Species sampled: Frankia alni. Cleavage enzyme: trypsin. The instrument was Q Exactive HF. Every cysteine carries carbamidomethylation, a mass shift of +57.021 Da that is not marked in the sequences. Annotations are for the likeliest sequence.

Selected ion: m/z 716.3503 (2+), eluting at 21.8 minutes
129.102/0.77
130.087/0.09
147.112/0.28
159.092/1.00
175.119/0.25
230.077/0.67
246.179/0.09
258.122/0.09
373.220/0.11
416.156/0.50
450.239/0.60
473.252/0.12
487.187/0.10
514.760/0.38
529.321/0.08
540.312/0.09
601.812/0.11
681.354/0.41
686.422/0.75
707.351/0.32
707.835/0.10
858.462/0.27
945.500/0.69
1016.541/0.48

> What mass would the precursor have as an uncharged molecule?
Applying (m/z − 1.00728) × 2 yields 1430.686 Da.

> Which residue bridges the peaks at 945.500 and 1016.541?
gap=71.041; residue=alanine (A); residue mass=71.037

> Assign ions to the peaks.
* 147.112 = y1 +K
* 246.179 = y2 +V
* 686.422 = y6
* 858.462 = y8 +GD
* 945.500 = y9 +S
* 473.252 = y9++
* 1016.541 = y10 +A
* 601.812 = y11++ +W
* 230.077 = b2 +DN
* 416.156 = b3 +W
* 487.187 = b4 +A
* 129.102 = y1-H2O
* 130.087 = y1-NH3
* 707.351 = precursor-H2O++
* 707.835 = precursor-NH3++
* 258.122 = int WA
* 540.312 = int PSKQV
* 159.092 = imm W

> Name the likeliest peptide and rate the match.
DNWASGDPSKQVK, very high, 99%

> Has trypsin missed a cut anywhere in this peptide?
1, located after K10.

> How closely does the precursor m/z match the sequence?
Error +4.9 ppm vs. calculated m/z 716.3468.

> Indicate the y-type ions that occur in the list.
y1, y2, y6, y8, y9, y10 and y11.

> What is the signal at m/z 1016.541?
m/z 1016.541 is identified as y10, representing the last 10 residues (ASGDPSKQVK), charge 1+.